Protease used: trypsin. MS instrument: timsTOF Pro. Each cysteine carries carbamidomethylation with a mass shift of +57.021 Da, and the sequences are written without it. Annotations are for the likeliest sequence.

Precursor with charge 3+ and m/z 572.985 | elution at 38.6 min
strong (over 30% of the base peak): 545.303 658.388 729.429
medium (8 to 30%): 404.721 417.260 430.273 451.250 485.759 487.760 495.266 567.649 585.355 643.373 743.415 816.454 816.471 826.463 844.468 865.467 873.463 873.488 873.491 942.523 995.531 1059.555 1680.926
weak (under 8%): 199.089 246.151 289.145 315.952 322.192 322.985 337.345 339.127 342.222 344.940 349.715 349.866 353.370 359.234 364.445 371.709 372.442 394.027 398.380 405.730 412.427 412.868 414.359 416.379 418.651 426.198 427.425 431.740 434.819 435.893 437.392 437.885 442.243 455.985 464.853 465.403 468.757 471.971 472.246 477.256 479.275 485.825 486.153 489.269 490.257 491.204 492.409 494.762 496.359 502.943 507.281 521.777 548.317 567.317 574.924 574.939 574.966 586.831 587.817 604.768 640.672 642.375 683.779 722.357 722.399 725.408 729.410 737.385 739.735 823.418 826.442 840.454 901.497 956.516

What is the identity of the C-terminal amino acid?
Arginine, written R.

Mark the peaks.
359.234 y3 +LAR | 430.273 y4 +A | 545.303 y5 +D | 658.388 y6 +I | 729.429 y7 +A | 816.454 y8 +S | 873.488 y9 +G | 487.760 y10(2+) +T | 417.260 b3 +LRF | 585.355 b5 +PA | 642.375 b6 +G | 743.415 b7 +T | 844.468 b8 +T | 901.497 b9 +G | 451.250 b9(2+) | 494.762 b10(2+) +S | 1059.555 b11 +A | 586.831 b12(2+) +I | 956.516 y10-H2O | 725.408 b7-H2O | 826.463 b8-H2O | 442.243 b9-H2O(2+) | 485.759 b10-H2O(2+) | 521.777 b11-NH3(2+) | 816.471 a8 | 873.491 a9 | 567.317 precursor-NH3(3+) | 567.649 precursor-NH3(3+) 13C

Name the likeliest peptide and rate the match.
LRFPAGTTGSAIDALAR [0.99]

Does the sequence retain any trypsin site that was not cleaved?
1, located after R2.

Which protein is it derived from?
Xaa-pro aminopeptidase (CCNA_01593, A0A0H3C8H0), residues 447 to 463.

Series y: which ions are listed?
y3, y4, y5, y6, y7, y8, y9 and y10.

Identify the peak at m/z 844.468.
The ion observed at m/z 844.468 is b8. It represents the first 8 residues (LRFPAGTT), charge 1+.